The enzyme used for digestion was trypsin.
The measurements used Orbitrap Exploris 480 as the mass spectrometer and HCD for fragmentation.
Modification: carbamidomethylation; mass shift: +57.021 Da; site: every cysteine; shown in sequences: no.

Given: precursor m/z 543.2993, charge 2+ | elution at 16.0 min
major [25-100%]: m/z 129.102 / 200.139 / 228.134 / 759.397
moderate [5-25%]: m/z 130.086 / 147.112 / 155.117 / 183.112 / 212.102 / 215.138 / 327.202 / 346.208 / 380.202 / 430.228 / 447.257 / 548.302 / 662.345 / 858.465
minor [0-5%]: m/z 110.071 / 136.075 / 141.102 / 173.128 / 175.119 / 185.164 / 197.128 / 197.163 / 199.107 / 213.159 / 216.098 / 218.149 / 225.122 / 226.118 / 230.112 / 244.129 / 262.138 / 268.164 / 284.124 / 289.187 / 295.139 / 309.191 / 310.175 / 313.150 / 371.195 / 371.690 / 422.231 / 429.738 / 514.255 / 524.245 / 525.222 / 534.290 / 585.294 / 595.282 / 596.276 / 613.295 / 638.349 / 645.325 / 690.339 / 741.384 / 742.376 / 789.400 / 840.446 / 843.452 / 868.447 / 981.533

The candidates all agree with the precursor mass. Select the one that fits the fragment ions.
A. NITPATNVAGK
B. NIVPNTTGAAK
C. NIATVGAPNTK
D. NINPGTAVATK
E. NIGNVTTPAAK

Which one? B, NIVPNTTGAAK. Matches among the b and y ions: 4 for A, 14 for B, 4 for C, 4 for D and 7 for E.

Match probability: 0.99
Peaks accounted for: 147.112 y1, 218.149 y2, 289.187 y3, 346.208 y4, 447.257 y5, 548.302 y6, 662.345 y7, 759.397 y8, 380.202 y8++, 858.465 y9, 429.738 y9++, 228.134 b2, 327.202 b3, 868.447 b9, 129.102 y1-H2O, 130.086 y1-NH3, 430.228 y5-NH3, 645.325 y7-NH3, 741.384 y8-H2O, 742.376 y8-NH3, 371.195 y8-H2O++, 371.690 y8-NH3++, 309.191 b3-H2O, 310.175 b3-NH3, 200.139 a2, 534.290 precursor-H2O++, 185.164 internal IV-CO, 197.128 internal VP, 212.102 internal PN, 213.159 internal IV, 216.098 internal NT, 230.112 internal TGA, 295.139 internal PNT-H2O, 313.150 internal PNT